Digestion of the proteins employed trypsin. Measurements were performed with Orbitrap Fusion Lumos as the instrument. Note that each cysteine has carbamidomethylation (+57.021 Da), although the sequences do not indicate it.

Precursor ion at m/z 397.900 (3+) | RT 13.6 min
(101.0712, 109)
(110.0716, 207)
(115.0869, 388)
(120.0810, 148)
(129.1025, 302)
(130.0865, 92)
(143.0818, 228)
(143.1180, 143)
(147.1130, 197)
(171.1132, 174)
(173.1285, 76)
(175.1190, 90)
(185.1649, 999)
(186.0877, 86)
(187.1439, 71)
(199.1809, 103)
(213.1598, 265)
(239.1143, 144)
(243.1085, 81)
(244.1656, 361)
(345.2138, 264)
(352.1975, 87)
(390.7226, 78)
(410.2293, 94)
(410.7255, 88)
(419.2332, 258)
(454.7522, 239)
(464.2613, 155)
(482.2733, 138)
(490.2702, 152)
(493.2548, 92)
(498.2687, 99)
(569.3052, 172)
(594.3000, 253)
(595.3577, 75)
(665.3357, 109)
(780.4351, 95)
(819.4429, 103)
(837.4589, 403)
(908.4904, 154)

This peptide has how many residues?
12 residues long.

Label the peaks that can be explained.
  147.1130 y1
  244.1656 y2
  345.2138 y3
  482.2733 y4
  595.3577 y5
  780.4351 y7
  390.7226 y7(2+)
  837.4589 y8
  419.2332 y8(2+)
  908.4904 y9
  454.7522 y9(2+)
  490.2702 y10(2+)
  213.1598 b2
  129.1025 y1-H2O
  130.0865 y1-NH3
  464.2613 y4-H2O
  819.4429 y8-H2O
  410.2293 y8-H2O(2+)
  185.1649 a2
  115.0869 int(AA-CO)
  143.0818 int(AA)
  143.1180 int(VA-CO)
  171.1132 int(VA)
  186.0877 int(GQ)
  239.1143 int(HT)
  243.1085 int(GGQ)
  352.1975 int(IHT)
  101.0712 imm(Q)
  110.0716 imm(H)

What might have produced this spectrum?
IVAAGGQIHTPK (firm)

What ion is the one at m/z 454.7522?
You are looking at y9(2+) at m/z 454.7522, which corresponds to the last 9 residues (AGGQIHTPK), charge 2+.

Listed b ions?
b2.

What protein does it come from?
VOC domain-containing protein (VC_A0645, Q9KLU6), residues 89 to 100.